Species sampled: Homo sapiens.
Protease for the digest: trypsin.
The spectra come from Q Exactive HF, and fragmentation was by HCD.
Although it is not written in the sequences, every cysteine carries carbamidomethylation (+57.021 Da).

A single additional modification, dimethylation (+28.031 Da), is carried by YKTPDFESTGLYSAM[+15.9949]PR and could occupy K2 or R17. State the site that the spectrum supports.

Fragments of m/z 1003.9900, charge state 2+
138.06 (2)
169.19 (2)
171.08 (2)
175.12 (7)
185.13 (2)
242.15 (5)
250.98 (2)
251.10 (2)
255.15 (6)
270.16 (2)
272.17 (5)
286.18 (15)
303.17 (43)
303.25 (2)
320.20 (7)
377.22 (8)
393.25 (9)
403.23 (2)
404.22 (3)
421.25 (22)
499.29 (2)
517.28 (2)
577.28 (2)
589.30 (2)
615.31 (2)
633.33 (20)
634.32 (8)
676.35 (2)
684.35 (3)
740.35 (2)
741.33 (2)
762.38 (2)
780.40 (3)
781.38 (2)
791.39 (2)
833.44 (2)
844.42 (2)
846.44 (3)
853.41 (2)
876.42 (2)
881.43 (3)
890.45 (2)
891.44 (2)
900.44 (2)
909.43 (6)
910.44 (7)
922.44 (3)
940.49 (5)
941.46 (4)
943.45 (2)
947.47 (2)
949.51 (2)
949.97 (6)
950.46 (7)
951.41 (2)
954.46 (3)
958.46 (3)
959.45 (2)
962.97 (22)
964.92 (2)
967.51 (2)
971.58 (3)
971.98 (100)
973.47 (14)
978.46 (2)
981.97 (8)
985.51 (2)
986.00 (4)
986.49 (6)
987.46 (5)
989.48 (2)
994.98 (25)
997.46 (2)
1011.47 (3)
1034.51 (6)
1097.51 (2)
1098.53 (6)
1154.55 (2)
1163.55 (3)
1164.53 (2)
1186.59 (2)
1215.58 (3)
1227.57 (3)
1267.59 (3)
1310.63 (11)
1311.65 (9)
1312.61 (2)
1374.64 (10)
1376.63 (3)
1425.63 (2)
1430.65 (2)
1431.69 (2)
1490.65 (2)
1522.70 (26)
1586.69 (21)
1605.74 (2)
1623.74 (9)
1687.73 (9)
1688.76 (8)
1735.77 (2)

The modification lies on K2, hence YK[+28.0313]TPDFESTGLYSAM[+15.9949]PR. Localization to K2 is in line with b3 at 421.25, b5 at 633.33 and y14 at 1586.69; localization to R17 is not.

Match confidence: strong
Explained peaks: 175.12: y1; 255.15: y2-NH3; 272.17: y2; 303.17: b2-NH3; 320.20: b2; 393.25: a3; 403.23: b3-H2O; 404.22: b3-NH3; 421.25: b3; 577.28: y5; 615.31: b5-H2O; 633.33: b5; 634.32: b11++; 740.35: y6; 762.38: b6-H2O; 780.40: b6; 846.44: y8-CH4SO; 853.41: y7; 890.45: y16-CH4SO++; 891.44: b7-H2O; 909.43: b7; 910.44: y8; 922.44: y16++; 971.98: p-CH4SO++; 978.46: b8-H2O; 994.98: p-H2O++; 1097.51: b9; 1098.53: y10; 1154.55: b10; 1227.57: y11; 1374.64: y12; 1586.69: y14; 1687.73: y15; 1735.77: b15